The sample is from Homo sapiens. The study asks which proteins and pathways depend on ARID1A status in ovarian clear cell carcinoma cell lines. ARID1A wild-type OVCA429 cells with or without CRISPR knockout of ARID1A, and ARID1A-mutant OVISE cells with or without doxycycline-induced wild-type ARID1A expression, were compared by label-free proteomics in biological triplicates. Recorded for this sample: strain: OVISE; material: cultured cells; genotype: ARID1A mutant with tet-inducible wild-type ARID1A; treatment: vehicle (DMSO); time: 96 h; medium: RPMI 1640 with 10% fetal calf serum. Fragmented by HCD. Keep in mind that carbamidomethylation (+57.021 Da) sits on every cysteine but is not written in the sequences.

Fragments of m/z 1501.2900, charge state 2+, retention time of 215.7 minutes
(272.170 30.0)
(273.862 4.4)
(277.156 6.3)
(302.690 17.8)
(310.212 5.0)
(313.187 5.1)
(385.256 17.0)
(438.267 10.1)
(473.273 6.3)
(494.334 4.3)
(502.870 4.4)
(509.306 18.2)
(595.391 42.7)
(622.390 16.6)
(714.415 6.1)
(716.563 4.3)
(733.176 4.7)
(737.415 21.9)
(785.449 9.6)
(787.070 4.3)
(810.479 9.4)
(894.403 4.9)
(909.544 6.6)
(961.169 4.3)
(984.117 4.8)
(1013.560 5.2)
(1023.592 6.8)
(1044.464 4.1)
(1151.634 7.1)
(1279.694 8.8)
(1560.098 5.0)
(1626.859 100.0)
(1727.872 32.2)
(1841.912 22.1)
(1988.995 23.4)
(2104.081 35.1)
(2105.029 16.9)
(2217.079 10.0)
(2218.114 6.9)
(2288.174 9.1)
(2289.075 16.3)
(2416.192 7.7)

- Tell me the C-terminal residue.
  Arginine [R].

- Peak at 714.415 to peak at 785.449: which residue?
  The residue matching the gap of 71.034 is alanine (A), residue mass 71.037.

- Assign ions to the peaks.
  272.170	y2
277.156	b2
310.212	internal PVL
313.187	internal LQA
385.256	y3
438.267	internal PVLQ
473.273	b4
509.306	internal PVLQA
595.391	y5
622.390	internal PVLQAL
714.415	b6
785.449	b7
810.479	y7
909.544	y8
1013.560	b9
1023.592	y9
1151.634	y10
1279.694	y11
1626.859	y14
1727.872	y15
1841.912	y16
1988.995	y17
2104.081	y18
2217.079	y19
2288.174	y20
2289.075	b20-NH3
2416.192	y21

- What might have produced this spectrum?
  {"IYPVLQALDFNTPSYQQNVNTPILPR": "99%"}

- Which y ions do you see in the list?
  y2, y3, y5, y7, y8, y9, y10, y11, y14, y15, y16, y17, y18, y19, y20 and y21.

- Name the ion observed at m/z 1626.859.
  The peak at m/z 1626.859 is assigned to y14, which represents the last 14 residues (PSYQQNVNTPILPR), charge 1+.